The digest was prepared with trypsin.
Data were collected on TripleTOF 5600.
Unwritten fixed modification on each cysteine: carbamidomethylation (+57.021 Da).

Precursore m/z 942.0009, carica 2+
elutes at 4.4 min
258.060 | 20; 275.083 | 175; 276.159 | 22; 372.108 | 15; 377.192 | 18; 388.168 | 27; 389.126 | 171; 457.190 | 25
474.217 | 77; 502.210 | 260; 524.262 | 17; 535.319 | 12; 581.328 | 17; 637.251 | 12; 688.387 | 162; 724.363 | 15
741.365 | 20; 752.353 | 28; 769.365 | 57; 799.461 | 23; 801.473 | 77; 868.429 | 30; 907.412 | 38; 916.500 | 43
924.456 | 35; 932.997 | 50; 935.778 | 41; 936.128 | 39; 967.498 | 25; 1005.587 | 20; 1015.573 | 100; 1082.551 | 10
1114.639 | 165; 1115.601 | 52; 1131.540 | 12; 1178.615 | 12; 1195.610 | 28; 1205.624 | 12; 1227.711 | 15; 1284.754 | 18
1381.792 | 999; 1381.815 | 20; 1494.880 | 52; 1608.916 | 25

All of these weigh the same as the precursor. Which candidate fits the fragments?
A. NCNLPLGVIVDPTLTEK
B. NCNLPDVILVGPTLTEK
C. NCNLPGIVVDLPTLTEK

Answer: C
The b and y ions that match come to 14 for A, 10 for B and 19 for C.

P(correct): 0.99
Identified fragments:
m/z 1381.792: y13
m/z 502.210: b4
m/z 275.083: b2
m/z 389.126: b3
m/z 1114.639: y10
m/z 688.387: y6
m/z 1015.573: y9
m/z 474.217: a4
m/z 801.473: y7
m/z 769.365: b7
m/z 1494.880: y14
m/z 932.997: precursor-H2O 2+
m/z 916.500: y8
m/z 868.429: b8
m/z 752.353: b7-NH3
m/z 1195.610: b11
m/z 388.168: internal CNL
m/z 1608.916: y15
m/z 967.498: b9
m/z 276.159: y2
m/z 1284.754: y12
m/z 581.328: internal PGIVVD
m/z 1227.711: y11
m/z 1082.551: b10